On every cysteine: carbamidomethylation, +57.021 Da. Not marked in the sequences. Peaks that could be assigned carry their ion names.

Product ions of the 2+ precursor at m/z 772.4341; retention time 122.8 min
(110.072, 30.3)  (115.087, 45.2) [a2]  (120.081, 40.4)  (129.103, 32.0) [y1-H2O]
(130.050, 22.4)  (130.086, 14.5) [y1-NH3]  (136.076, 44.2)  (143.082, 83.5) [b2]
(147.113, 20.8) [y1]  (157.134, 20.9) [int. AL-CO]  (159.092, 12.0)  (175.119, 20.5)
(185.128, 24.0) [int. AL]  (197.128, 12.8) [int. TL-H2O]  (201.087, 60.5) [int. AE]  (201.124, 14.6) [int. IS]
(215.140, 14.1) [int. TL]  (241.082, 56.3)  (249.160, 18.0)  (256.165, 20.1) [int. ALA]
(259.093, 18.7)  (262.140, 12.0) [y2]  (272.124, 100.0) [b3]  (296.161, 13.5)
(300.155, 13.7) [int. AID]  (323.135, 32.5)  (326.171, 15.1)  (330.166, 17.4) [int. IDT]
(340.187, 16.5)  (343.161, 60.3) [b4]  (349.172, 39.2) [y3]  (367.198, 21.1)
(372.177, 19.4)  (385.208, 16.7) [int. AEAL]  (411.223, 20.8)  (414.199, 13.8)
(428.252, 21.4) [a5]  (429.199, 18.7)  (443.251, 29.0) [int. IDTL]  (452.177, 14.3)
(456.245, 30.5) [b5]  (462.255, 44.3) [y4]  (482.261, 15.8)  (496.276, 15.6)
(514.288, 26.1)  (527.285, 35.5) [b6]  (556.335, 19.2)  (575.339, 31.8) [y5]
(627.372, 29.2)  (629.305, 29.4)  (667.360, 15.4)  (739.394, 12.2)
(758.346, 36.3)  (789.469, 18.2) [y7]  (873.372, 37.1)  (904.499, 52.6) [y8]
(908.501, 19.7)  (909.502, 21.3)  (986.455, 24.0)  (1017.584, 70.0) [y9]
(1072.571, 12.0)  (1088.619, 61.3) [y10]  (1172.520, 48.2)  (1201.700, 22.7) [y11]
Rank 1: AAEALAIDTLLISDK
Reliability: very strong
Formula: C68H118N16O24; Monoisotopic mass: 1542.8505 Da; Intensity explained: 56%; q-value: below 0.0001; Taxon: Dicentrarchus labrax; Measured neutral mass: 1542.854 Da; Order taken from the database: T9-L10

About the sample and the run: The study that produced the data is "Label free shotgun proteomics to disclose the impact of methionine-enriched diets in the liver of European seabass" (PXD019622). This one is from Dicentrarchus labrax. Conditions of this sample: material: liver; time: 85 days of feeding. The peptides result from digestion with trypsin. The mass spectrometer was Q Exactive.